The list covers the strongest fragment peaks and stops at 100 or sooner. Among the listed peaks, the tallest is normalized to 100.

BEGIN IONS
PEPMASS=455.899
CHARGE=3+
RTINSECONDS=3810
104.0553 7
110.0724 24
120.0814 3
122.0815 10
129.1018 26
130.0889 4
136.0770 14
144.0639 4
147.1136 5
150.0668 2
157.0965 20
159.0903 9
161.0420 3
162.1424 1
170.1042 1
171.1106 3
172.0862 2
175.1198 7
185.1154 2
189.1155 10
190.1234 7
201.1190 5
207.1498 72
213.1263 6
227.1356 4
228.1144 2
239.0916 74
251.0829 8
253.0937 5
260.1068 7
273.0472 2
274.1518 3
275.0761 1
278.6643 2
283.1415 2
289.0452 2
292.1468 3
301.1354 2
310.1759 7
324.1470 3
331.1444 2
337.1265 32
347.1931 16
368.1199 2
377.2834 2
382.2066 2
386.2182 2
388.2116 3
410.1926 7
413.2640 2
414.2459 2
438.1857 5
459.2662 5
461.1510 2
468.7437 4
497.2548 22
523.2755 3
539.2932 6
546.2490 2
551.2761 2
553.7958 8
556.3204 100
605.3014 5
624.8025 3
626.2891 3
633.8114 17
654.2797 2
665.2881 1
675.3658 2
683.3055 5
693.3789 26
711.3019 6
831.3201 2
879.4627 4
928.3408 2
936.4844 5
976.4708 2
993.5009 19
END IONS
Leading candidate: VGCIGGWHPANVR
Est. probability: 0.99
Close rivals: none found
Formula: C60H92N20O15S; Calculated monoisotopic mass: 1364.6772 Da; Share of listed intensity explained: 49%; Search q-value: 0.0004; Precursor neutral mass: 1364.675 Da; Order not shown by the fragments: A10-V12
Annotated peaks: immonium H 110.07; a2 129.10; b2 157.10; immonium W 159.09; y1 175.12; b3 260.11; y5++ 278.66; internal PAN 283.14; internal WH 324.15; internal GCIG 331.14; y6++ 347.19; internal PANV 382.21; internal GGWH 438.19; y4 459.27; y8++ 468.74; y9++ 497.25; y5-NH3 539.29; y10++ 553.80; y5 556.32; y11++ 605.30; y12++ 633.81; y6 693.38; y7 879.46; y8 936.48; y9-NH3 976.47; y9 993.50

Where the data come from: Biological source: Paramecium tetraurelia. Recorded for this sample: material: whole-cell extract; time: beginning of sexual cycle (meiosis); medium: WGP medium, then starved; extract: anti-FLAG immunoprecipitate. Cleaved with trypsin. MS instrument: Q Exactive.